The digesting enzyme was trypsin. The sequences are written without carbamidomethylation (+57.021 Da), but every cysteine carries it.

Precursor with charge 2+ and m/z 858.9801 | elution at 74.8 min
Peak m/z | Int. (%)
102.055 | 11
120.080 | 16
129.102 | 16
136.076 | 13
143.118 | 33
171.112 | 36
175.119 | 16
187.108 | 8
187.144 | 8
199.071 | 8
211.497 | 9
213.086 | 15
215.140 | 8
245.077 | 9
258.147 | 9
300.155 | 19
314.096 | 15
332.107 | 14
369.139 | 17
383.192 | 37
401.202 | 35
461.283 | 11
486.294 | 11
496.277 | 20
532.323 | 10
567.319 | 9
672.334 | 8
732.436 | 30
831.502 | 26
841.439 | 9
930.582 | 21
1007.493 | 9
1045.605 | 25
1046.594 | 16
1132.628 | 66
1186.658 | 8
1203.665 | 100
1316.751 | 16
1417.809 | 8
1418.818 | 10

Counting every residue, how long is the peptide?
Number of residues: 17.

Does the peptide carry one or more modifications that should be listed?
No, nothing to report.

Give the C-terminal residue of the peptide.
R, that is, arginine.

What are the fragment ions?
imm. E 102.06, a(2) 143.12, b(2) 171.11, y(1) 175.12, int(VS) 187.11, int(TI-CO) 187.14, int(TI) 215.14, b(3) 300.16, b(4)-H2O 383.19, b(4) 401.20, y(4) 461.28, b(5)-H2O 496.28, y(5) 532.32, b(6)-H2O 567.32, y(7) 732.44, y(8) 831.50, y(9) 930.58, y(10) 1045.61, y(10) M+1 1046.59, y(11) 1132.63, y(12)-NH3 1186.66, y(12) 1203.67, y(13) 1316.75, y(14) 1417.81, y(14) M+1 1418.82

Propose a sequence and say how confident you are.
GLETIASDVVSLASKAR (confident, 99%)

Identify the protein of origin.
Dihydrolipoyllysine-residue acetyltransferase component of pyruvate dehydrogenase complex, mitochondrial (Dlat, Q8BMF4, Mus musculus), residues 528 to 544; the same sequence is also encoded elsewhere (other genes: 1).

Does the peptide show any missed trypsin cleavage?
Missed sites: 1, after K15.